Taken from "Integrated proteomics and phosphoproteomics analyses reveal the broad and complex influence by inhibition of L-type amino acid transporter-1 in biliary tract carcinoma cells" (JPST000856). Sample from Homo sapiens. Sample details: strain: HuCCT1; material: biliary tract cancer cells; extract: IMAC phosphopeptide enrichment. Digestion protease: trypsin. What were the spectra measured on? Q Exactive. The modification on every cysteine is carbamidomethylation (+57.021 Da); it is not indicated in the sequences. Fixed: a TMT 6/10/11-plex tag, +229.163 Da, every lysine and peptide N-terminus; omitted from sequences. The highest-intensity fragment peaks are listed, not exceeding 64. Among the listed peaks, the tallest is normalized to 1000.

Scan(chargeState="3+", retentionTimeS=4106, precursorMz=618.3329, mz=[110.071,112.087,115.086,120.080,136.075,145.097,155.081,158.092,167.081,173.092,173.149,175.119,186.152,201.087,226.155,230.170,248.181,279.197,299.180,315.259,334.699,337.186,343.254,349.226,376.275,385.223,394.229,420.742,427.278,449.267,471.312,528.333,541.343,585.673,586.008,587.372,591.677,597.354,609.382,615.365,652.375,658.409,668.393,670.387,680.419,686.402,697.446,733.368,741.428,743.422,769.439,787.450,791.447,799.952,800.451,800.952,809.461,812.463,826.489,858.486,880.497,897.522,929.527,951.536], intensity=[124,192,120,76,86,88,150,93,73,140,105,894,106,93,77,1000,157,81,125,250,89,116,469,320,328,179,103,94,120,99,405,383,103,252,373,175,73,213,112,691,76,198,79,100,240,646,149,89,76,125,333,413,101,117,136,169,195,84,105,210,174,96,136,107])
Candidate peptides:
1. LQGSATAAEAS[+79.9663]LLRR (prob. 99%)
PTMs: phosphorylation on S11
Formula: C72[13C]4H135N23[15N]O27P
Precursor error: -0.1 ppm
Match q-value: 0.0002
Protein: Lck-interacting transmembrane adapter 1 (LIME1, Q9H400)
Protein positions: 51-65
Neutral mass: 1851.977 Da
Peak annotations:
  230.170 cleaved tag
  175.119 y1
  615.365 b4
  686.402 b5
  343.254 b1
  787.450 b6
  471.312 b2
  528.333 b3
  586.008 precursor-98^3 iso1
  769.439 b6-18
  349.226 y6-98^2
  585.673 precursor-98^3
  315.259 a1
  597.354 b4-18
  858.486 b7
  658.409 a5
  112.087 imm. R-17
  587.372 a4
  155.081 internal AT-18
  697.446 y6-98
  173.092 internal AT
  929.527 b8
  427.278 y3-17
  826.489 y7-98
  449.267 y8-98^2
  897.522 y8-98
  158.092 y1-17
  201.087 internal AE
  145.097 internal AT-28
  279.197 y4^2
  668.393 b5-18